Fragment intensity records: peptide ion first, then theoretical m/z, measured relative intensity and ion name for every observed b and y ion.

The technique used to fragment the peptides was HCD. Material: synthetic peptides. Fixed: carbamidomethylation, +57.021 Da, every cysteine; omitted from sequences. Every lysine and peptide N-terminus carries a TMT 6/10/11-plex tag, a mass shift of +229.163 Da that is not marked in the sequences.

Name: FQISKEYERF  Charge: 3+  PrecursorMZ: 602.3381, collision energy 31
166.086  7 <y1>;
322.187  23 <y2>;
377.239  11 <b1>;
505.297  23 <b2>;
531.839  23 <b5++>;
594.317  14 <y7++>;
596.361  100 <b6++>;
614.293  25 <y4>;
618.381  10 <b3>;
650.859  11 <y8++>;
677.892  31 <b7++>;
714.888  37 <y9++>;
742.414  84 <b8++>;
1187.626  4 <y7>;
1300.710  4 <y8>

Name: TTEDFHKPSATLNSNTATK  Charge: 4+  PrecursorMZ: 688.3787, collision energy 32
331.218  8 <b1>;
376.276  61 <y1>;
432.266  5 <b2>;
439.912  20 <b7+++>;
472.263  3 <b8+++>;
477.323  94 <y2>;
480.735  11 <b6++>;
501.273  7 <b9+++>;
524.952  7 <b10+++>;
548.361  56 <y3>;
558.635  7 <b11+++>;
561.308  11 <b3>;
596.330  2 <b12+++>;
634.344  7 <b13+++>;
649.408  24 <y4>;
659.364  82 <b7++>;
676.335  100 <b4>;
707.890  2 <b8++>;
751.406  5 <b9++>;
763.451  10 <y5>;
786.925  9 <b10++>;
823.404  43 <b5>;
837.449  10 <b11++>;
850.483  7 <y6>;
893.991  4 <b12++>;
951.012  7 <b13++>;
960.462  19 <b6>;
964.526  5 <y7>;
1317.720  4 <b7>

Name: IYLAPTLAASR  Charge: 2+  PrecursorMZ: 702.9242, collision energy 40
175.119  58 <y1>;
262.151  10 <y2>;
333.188  9 <y3>;
343.254  100 <b1>;
358.208  1 <y7++>;
404.225  11 <y4>;
506.318  68 <b2>;
517.309  8 <y5>;
619.402  47 <b3>;
690.439  63 <b4>;
715.410  33 <y7>;
786.447  23 <y8>;
888.539  16 <b6>;
899.531  18 <y9>;
1001.623  3 <b7>;
1062.594  38 <y10>;
1072.660  3 <b8>

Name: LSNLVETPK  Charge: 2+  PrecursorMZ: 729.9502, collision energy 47
343.254  73 <b1>;
376.276  50 <y1>;
430.286  50 <b2>;
473.328  100 <y2>;
544.329  98 <b3>;
574.376  9 <y3>;
657.413  47 <b4>;
703.419  6 <y4>;
756.482  17 <b5>;
802.487  3 <y5>;
885.524  11 <b6>;
986.572  2 <b7>

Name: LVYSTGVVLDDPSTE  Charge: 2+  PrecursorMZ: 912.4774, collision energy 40
148.060  23 <y1>;
249.108  36 <y2>;
336.140  8 <y3>;
343.254  68 <b1>;
433.193  31 <y4>;
442.323  78 <b2>;
548.220  2 <y5>;
605.386  45 <b3>;
692.418  30 <b4>;
793.466  20 <b5>;
850.487  100 <b6>;
949.556  59 <b7>;
1048.624  18 <b8>;
1276.735  3 <b10>;
1391.762  4 <b11>

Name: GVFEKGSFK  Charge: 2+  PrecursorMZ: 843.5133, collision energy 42
287.192  100 <b1>;
376.276  79 <y1>;
386.260  100 <b2>;
510.318  2 <b5++>;
512.831  19 <y5++>;
523.344  32 <y2>;
533.328  52 <b3>;
538.829  4 <b6++>;
577.353  5 <y6++>;
582.345  6 <b7++>;
610.376  26 <y3>;
650.887  10 <y7++>;
662.371  60 <b4>;
667.398  69 <y4>;
700.421  4 <y8++>;
1019.629  24 <b5>;
1024.656  22 <y5>;
1076.651  15 <b6>;
1153.698  9 <y6>;
1163.682  15 <b7>;
1300.767  16 <y7>;
1310.751  5 <b8>

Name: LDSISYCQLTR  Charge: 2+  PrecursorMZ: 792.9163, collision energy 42
175.119  96 <y1>;
276.167  19 <y2>;
343.254  41 <b1>;
389.251  14 <y3>;
458.281  100 <b2>;
517.309  24 <y4>;
545.313  57 <b3>;
658.397  35 <b4>;
677.340  8 <y5>;
745.429  53 <b5>;
840.403  7 <y6>;
908.493  17 <b6>;
927.435  14 <y7>;
1040.519  13 <y8>;
1068.523  9 <b7>;
1127.551  41 <y9>;
1196.582  5 <b8>;
1242.578  12 <y10>;
1410.714  4 <b10>

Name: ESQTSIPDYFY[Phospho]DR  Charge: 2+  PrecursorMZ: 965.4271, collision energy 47
175.119  100 <y1>;
290.146  13 <y2>;
359.213  61 <b1>;
446.245  43 <b2>;
533.176  8 <y3>;
574.303  46 <b3>;
675.351  37 <b4>;
680.244  5 <y4>;
762.383  41 <b5>;
843.307  39 <y5>;
875.467  5 <b6>;
1055.387  7 <y7>

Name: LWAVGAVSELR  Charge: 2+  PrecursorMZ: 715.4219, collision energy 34
175.119  45 <y1>;
288.203  100 <y2>;
343.254  98 <b1>;
417.246  2 <y3>;
504.278  3 <y4>;
529.334  25 <b2>;
600.371  25 <b3>;
603.346  2 <y5>;
674.383  3 <y6>;
699.439  18 <b4>;
731.405  17 <y7>;
756.461  7 <b5>;
827.498  10 <b6>;
830.473  9 <y8>;
901.510  13 <y9>;
926.566  7 <b7>;
1013.598  3 <b8>;
1087.589  20 <y10>;
1142.641  7 <b9>;
1255.725  2 <b10>